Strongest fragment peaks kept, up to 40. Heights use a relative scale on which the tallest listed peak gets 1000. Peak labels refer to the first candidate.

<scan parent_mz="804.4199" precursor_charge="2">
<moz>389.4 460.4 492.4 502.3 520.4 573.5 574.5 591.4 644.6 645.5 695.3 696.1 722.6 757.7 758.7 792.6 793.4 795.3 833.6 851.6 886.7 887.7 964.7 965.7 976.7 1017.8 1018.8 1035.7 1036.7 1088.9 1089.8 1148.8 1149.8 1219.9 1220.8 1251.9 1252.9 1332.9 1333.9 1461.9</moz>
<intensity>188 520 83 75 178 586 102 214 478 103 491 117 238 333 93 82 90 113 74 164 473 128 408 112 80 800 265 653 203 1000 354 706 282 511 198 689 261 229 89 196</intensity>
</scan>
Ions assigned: 389.4 is y3 +LEK, 460.4 is y4 +A, 573.5 is y5 +L, 644.6 is y6 +A, 757.7 is y7 +L, 886.7 is y8 +E, 1017.8 is y9 +M, 1088.9 is y10 +A, 1251.9 is y11 +Y, 520.4 is b5, 591.4 is b6 +A, 722.6 is b7 +M, 851.6 is b8 +E, 964.7 is b9 +L, 1035.7 is b10 +A, 1148.8 is b11 +L, 1219.9 is b12 +A, 1332.9 is b13 +L, 1461.9 is b14 +E, 502.3 is b5-H2O, 833.6 is b8-H2O, 492.4 is a5, 574.5 is y5 isotope, 645.5 is y6 isotope, 758.7 is y7 isotope, 887.7 is y8 isotope, 965.7 is b9 isotope, 1018.8 is y9 isotope, 1036.7 is b10 isotope, 1089.8 is y10 isotope, 1149.8 is b11 isotope, 1220.8 is b12 isotope, 1252.9 is y11 isotope, 1333.9 is b13 isotope
Candidate sequences:
1. GDALYAMELALALEK: 0.99
Mods: none | Precursor error: -1.5 ppm | Matched intensity: 92% | Backbone bonds with an ion: 11 of 14 | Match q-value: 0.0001 | Neutral mass: 1606.825 Da

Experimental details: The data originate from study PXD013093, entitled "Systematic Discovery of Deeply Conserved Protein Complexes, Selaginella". Sample source (organism): Selaginella moellendorffii. The sample: run type: fraction series; material: green tissue; extract: native protein extract, size exclusion chromatography; fraction: SEC fraction 20. Proteins were proteolysed with trypsin. MS used: Orbitrap Fusion Lumos. Fragment masses are of low resolution, good to about 0.5 m/z.